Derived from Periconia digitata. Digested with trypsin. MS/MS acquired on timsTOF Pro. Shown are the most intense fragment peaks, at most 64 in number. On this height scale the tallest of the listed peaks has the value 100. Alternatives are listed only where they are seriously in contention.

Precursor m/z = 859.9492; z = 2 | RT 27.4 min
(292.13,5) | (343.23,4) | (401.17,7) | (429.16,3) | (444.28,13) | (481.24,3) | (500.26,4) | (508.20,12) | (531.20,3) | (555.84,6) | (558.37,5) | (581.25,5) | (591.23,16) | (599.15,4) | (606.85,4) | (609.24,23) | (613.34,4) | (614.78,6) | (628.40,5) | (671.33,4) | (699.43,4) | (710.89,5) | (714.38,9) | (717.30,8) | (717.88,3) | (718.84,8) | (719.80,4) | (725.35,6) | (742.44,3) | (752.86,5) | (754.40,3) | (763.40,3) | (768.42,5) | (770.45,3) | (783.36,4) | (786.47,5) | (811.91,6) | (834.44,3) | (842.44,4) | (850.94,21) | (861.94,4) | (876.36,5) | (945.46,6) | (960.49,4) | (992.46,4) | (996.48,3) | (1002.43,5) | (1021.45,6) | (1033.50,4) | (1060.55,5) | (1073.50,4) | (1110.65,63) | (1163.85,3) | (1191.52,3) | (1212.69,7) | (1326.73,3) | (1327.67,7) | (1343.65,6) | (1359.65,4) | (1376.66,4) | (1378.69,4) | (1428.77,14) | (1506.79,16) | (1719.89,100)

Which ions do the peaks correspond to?
- y3, 343.23
- y4, 444.28
- y6, 628.40
- y7, 699.43
- y8, 786.47
- y11, 1110.65
- y11++, 555.84
- y13, 1326.73
- y14++, 714.38
- b2, 292.13
- b4, 508.20
- b13, 1376.66
- b5-H2O, 591.23
- b10-H2O, 1073.50
- b13-NH3, 1359.65
- precursor-H2O++, 850.94

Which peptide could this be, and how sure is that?
* YQTDTPLNSAAITPVK	0.99

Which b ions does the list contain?
b2, b4 and b13.

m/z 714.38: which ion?
The peak at m/z 714.38 belongs to y14++, i.e. the last 14 residues (TDTPLNSAAITPVK), charge 2+.